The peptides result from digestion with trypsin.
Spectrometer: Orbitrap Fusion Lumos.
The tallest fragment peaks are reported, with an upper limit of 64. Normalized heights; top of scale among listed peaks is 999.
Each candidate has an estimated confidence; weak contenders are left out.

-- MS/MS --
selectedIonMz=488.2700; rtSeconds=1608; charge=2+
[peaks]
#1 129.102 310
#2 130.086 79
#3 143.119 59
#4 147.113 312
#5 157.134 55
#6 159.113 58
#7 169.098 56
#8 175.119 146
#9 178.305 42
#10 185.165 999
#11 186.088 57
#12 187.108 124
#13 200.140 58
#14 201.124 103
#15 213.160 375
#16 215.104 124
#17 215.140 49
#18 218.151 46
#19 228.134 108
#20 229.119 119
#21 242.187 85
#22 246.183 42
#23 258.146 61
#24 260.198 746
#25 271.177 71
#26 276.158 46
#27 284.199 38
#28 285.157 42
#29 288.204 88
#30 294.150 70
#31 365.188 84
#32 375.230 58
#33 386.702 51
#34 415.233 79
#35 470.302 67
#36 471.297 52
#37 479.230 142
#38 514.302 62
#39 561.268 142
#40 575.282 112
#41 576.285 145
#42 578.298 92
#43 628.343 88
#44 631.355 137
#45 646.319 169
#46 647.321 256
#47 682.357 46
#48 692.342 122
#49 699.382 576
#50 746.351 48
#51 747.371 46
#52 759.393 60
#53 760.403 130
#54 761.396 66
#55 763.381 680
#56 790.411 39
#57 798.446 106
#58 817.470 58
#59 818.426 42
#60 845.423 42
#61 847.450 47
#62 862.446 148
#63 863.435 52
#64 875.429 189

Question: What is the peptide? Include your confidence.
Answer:
1) IVANVNAM[+15.9949]K (prob. 0.99)

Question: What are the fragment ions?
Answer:
129.102: y1-18
130.086: y1-17
147.113: y1
185.165: a2
213.160: b2
284.199: b3
285.157: internal VAN
294.150: y2
365.188: y3
415.233: y4-64
479.230: y4
514.302: y5-64
561.268: y5-17
578.298: y5
628.343: y6-64
692.342: y6
699.382: y7-64
746.351: y7-17
763.381: y7
798.446: y8-64
845.423: y8-17
862.446: y8

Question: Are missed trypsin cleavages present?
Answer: No missed cleavages.